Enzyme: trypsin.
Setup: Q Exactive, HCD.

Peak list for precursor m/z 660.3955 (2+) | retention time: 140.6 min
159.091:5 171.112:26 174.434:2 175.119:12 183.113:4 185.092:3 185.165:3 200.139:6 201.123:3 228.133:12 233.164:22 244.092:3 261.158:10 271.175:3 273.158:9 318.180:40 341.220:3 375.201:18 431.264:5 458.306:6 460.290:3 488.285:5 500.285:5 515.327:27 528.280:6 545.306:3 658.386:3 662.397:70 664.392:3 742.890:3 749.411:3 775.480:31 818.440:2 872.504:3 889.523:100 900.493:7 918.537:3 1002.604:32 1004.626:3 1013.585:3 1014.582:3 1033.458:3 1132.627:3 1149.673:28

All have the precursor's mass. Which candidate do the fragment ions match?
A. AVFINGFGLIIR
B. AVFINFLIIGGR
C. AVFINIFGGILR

Answer: C
Matches among the b and y ions: 10 for A, 11 for B and 13 for C.

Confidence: 0.99
Fragment assignments: {"175.119": "y1", "458.306": "y4", "515.327": "y5", "662.397": "y6", "775.480": "y7", "889.523": "y8", "1002.604": "y9", "1149.673": "y10", "171.112": "b2", "318.180": "b3", "431.264": "b4", "545.306": "b5", "658.386": "b6", "271.175": "y2-NH3", "872.504": "y8-NH3", "528.280": "b5-NH3", "1014.582": "b10-H2O", "200.139": "internal-IN-CO", "228.133": "internal-IN", "233.164": "internal-FI-CO", "261.158": "internal-FI", "341.220": "internal-INI", "375.201": "internal-FIN", "488.285": "internal-FINI"}